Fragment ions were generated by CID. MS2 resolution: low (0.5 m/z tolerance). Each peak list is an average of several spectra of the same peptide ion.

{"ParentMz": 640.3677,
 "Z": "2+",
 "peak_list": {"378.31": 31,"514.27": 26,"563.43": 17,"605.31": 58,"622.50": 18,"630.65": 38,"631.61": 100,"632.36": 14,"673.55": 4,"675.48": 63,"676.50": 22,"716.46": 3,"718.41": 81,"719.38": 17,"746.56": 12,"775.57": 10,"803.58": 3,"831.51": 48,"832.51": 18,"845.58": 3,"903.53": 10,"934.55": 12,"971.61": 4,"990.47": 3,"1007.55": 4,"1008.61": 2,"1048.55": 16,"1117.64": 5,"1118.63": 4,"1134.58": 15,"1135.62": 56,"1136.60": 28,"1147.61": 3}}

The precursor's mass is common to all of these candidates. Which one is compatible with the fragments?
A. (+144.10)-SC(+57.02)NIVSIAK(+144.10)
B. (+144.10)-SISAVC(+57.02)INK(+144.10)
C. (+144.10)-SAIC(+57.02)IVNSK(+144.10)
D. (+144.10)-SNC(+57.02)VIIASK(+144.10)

(+144.10)-SNC(+57.02)VIIASK(+144.10) (D).

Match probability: 99%
Assigned peaks: 378.31 = y2, 605.31 = b4, 631.61 = prec-H2O^2, 675.48 = y5, 676.50 = y5 iso1, 718.41 = b5, 719.38 = b5 iso1, 803.58 = a6, 831.51 = b6, 832.51 = b6 iso1, 934.55 = y7, 971.61 = b8-H2O, 1048.55 = y8